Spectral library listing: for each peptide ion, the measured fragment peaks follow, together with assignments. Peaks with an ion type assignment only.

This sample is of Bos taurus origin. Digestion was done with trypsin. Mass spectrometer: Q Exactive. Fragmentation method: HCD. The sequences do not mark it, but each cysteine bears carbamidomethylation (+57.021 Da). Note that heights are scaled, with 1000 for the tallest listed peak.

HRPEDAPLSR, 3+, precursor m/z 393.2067
  147.587 = 109 = b2++
  175.120 = 284 = y1
  236.649 = 332 = y4++
  260.635 = 163 = b4++
  262.150 = 194 = y2
  294.168 = 127 = b2
  318.149 = 1000 = b5++
  353.668 = 388 = b6++
  375.237 = 397 = y3
  387.205 = 109 = precursor-H2O+++
  402.191 = 86 = b7++
  455.260 = 115 = y4-NH3
  472.294 = 585 = y4
  543.327 = 203 = y5
  635.293 = 281 = b5
  706.326 = 354 = b6
Probability: 99%

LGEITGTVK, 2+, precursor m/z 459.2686
  143.118 = 187 = a2
  147.113 = 750 = y1
  171.113 = 340 = b2
  246.182 = 158 = y2
  300.156 = 226 = b3
  374.214 = 84 = y7++
  404.250 = 129 = y4
  487.291 = 68 = y5-H2O
  505.299 = 400 = y5
  618.383 = 339 = y6
  729.411 = 70 = y7-H2O
  747.422 = 405 = y7
  786.442 = 118 = y8-H2O
  804.447 = 1000 = y8
Probability: 99%